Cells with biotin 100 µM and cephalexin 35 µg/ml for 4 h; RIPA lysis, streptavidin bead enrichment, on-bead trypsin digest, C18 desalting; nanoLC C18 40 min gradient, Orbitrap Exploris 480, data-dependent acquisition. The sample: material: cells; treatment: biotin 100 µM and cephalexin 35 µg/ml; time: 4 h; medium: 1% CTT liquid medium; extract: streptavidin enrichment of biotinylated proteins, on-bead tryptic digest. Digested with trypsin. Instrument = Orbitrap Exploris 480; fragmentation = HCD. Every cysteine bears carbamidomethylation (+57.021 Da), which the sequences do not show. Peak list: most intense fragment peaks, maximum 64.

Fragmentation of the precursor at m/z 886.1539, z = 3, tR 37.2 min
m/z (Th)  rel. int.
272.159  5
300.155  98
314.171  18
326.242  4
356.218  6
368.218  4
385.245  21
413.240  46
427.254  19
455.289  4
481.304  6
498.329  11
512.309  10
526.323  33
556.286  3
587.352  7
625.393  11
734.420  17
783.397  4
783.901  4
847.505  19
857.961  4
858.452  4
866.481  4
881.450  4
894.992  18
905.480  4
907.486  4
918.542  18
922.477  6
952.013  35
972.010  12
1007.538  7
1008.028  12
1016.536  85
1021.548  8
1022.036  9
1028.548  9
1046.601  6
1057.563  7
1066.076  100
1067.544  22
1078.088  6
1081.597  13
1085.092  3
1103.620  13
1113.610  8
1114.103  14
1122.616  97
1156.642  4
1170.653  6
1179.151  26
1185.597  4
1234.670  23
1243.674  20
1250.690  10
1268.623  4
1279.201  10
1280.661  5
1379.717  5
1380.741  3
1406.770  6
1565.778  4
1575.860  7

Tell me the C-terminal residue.
Alanine, written A.

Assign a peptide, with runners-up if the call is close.
VAEILVENGRPVEFGQALFRIEVA 99%

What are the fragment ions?
a3 = 272.16 | b3 = 300.16 | internal AEI = 314.17 | internal ILV = 326.24 | internal EIL = 356.22 | a4 = 385.25 | b4 = 413.24 | internal AEIL = 427.25 | internal EILV = 455.29 | a5 = 498.33 | b5 = 526.32 | y5 = 587.35 | b6 = 625.39 | y6 = 734.42 | y7 = 847.51 | y15-NH3++ = 857.96 | y15++ = 866.48 | y16++ = 894.99 | b17++ = 905.48 | b9-H2O = 907.49 | y8 = 918.54 | y17++ = 952.01 | y18-H2O++ = 1007.54 | y18-NH3++ = 1008.03 | y18++ = 1016.54 | y9 = 1046.60 | y19-NH3++ = 1057.56 | y19++ = 1066.08 | b10 = 1081.60 | y10 = 1103.62 | b20++ = 1113.61 | y20-NH3++ = 1114.10 | y20++ = 1122.62 | y21++ = 1179.15 | b22++ = 1234.67 | y22++ = 1243.67 | y11 = 1250.69 | y23++ = 1279.20 | b13 = 1406.77 | y14 = 1575.86

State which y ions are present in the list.
y5, y6, y7, y8, y9, y10, y11, y14, y15, y16, y17, y18, y19, y20, y21, y22 and y23.

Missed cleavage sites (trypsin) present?
1 skipped, after R20.